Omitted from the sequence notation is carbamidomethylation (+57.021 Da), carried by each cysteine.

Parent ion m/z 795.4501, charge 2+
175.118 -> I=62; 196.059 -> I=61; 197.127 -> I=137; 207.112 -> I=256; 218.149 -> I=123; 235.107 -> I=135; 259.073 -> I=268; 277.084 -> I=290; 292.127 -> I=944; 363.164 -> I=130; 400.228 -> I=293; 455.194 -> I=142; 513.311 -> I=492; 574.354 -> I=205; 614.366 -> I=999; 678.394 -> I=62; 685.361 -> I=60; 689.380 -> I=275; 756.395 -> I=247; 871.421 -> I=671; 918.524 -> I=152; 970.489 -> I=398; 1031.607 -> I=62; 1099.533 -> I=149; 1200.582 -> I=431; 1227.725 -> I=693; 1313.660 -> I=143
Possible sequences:
  SFGAPVITKDGVTVAK (confidence 99%)
PTMs: none; Molecular formula: C72H120N18O22; Calculated mass: 1588.8825 Da; Mass error: +2.0 ppm; Matched intensity: 53%; Backbone bonds with an ion: 8 of 15; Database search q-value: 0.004
Fragment ions:
- y2+, 218.149
- y6+, 574.354
- y7+, 689.380
- y9+, 918.524
- y10+, 1031.607
- y12+, 1227.725
- y12++, 614.366
- y14++, 678.394
- b2+, 235.107
- b3+, 292.127
- b4+, 363.164
- a2+, 207.112
- PV internal, 197.127

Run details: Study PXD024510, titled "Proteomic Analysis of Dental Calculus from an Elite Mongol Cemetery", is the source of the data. Sample conditions: organism: Homo sapiens; material: dental calculus (archaeological); extract: SP3 protein extraction, trypsin digest. The peptides come from proteins digested with trypsin. Instrument of acquisition: Q Exactive.